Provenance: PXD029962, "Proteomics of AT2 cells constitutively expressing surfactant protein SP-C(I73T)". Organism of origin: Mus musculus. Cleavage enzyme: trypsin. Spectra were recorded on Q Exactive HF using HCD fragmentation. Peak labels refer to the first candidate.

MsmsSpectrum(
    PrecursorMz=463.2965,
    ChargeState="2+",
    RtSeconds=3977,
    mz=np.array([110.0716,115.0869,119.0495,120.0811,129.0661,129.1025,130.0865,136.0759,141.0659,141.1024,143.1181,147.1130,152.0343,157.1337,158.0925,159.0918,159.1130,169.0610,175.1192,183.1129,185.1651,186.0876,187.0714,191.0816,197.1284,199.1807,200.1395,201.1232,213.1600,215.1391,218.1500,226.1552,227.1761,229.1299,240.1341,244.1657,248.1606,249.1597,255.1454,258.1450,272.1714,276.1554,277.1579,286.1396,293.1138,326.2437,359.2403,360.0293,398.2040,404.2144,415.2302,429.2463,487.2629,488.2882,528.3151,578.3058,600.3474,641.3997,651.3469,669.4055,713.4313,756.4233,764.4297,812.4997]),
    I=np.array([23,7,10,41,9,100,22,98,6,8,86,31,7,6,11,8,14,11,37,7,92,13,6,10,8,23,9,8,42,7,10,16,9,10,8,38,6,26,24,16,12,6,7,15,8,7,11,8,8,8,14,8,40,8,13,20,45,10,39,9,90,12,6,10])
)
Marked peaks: 185.1651 a2+, 713.4313 y6+, 600.3474 y5+, 213.1600 b2+, 487.2629 y4+, 175.1192 y1+, 255.1454 y2-NH3+, 272.1714 y2+, 158.0925 y1-NH3+, 812.4997 y7+, 326.2437 b3+
Putative IDs:
1. LVLINTPR, high
Chemical formula: C42H76N12O11
Calculated monoisotopic mass: 924.5757 Da
Precursor error: +3.0 ppm
Matched intensity: 31%
From protein: Putative hydroxypyruvate isomerase (Hyi, Q8R1F5)
Position in protein: 59-66
Observed mass: 924.578 Da
Order not shown by the fragments: N5-T6